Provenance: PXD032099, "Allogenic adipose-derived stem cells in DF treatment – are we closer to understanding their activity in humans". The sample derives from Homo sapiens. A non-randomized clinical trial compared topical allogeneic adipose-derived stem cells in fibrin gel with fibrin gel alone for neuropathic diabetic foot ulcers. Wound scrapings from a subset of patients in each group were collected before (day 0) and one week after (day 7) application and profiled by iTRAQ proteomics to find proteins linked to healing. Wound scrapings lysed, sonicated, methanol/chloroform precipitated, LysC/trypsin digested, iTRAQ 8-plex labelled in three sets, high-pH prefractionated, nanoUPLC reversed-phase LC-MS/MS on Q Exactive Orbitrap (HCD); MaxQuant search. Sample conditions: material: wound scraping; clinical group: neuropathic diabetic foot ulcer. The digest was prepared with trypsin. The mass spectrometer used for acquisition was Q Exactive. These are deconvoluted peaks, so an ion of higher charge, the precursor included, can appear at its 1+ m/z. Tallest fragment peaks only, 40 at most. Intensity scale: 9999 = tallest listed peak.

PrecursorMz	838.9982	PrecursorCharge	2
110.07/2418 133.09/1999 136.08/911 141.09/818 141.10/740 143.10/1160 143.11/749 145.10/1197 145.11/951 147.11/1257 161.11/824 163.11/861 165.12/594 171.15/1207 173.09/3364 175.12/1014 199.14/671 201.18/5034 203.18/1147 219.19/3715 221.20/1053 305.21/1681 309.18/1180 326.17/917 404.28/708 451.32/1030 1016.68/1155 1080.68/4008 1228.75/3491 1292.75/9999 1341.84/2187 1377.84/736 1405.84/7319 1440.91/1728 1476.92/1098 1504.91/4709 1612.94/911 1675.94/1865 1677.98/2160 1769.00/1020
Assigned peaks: no ion series assigned
Peptide: no peptide assigned
Precursor neutral mass: 1675.982 Da